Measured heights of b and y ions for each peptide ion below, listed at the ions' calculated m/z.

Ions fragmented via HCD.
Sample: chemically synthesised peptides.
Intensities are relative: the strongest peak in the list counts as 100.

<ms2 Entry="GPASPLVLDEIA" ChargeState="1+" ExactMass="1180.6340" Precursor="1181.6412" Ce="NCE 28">
<mass>226.119 313.151 523.287 622.356 735.440 850.467 869.498 979.509 1092.594</mass>
<relInt>6 13 32 100 69 47 39 61 60</relInt>
<annotation>"b3" "b4" "b6" "b7" "b8" "b9" "y8" "b10" "b11"</annotation>
</ms2>

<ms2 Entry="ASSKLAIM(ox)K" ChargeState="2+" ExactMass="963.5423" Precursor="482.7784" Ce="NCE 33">
<mass>147.113 159.076 294.148 360.228 374.203 403.744 407.232 447.260 478.269 487.287 558.325 591.353 671.409 719.448 806.480 818.444 893.512</mass>
<relInt>89 42 85 21 13 43 34 70 68 45 66 100 50 28 33 11 14</relInt>
<annotation>"y1" "b2" "y2" "y6^2+" "b4" "y7^2+" "y3" "y8^2+" "y4" "b5" "b6" "y5" "b7" "y6" "y7" "b8" "y8"</annotation>
</ms2>

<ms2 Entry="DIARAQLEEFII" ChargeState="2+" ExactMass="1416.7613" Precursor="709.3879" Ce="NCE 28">
<mass>132.102 229.118 245.186 384.722 392.254 449.243 456.257 513.764 527.294 587.299 643.841 655.352 768.436 897.479 1026.521 1173.590 1286.674</mass>
<relInt>4 5 25 3 2 12 3 49 2 18 2 9 13 18 81 100 8</relInt>
<annotation>"y1" "b2" "y2" "b7^2+" "y3" "b8^2+" "b4" "b9^2+" "b5" "b10^2+" "b11^2+" "b6" "b7" "b8" "b9" "b10" "b11"</annotation>
</ms2>

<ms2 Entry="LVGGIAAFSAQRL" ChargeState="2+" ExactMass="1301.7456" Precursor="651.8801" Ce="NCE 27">
<mass>213.160 270.181 288.203 327.203 416.262 432.240 440.287 487.299 511.324 545.804 574.331 582.361 586.333 595.338 721.399 729.429 792.436 816.461 863.473 976.557 1033.579 1090.600 1189.669</mass>
<relInt>33 6 4 25 6 1 14 10 7 3 29 6 4 4 46 2 50 1 100 10 10 94 4</relInt>
<annotation>"b2" "b3" "y2" "b4" "y3" "y8^2+" "b5" "y4" "b6" "y11^2+" "y5" "b7" "b12^2+" "y12^2+" "y6" "b8" "y7" "b9" "y8" "y9" "y10" "y11" "y12"</annotation>
</ms2>